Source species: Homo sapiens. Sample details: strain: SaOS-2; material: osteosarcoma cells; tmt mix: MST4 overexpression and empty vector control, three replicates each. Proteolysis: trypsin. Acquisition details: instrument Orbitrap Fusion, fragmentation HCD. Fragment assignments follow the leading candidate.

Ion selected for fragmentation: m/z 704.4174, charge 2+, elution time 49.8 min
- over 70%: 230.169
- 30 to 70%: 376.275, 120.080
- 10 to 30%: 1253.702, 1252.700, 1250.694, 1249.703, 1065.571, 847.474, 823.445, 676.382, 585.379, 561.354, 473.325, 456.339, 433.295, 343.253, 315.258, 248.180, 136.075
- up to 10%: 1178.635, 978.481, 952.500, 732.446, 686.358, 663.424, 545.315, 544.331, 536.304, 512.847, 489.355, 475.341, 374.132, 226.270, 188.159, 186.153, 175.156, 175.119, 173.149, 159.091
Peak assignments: 376.28: y1 | 433.30: y2 | 561.35: y3 | 676.38: y4 | 823.45: y5 | 952.50: y6 | 1065.57: y7 | 343.25: b1 | 456.34: b2 | 585.38: b3 | 732.45: b4 | 847.47: b5 | 544.33: y3-NH3 | 315.26: a1 | 120.08: immonium F | 230.17: tag ion
Putative IDs:
#1 (tmt)-LLEFN(deam)QGK(tmt): confident
Calculated monoisotopic mass: 1406.8175 Da | Error: +1.9 ppm | Order not shown by the fragments: none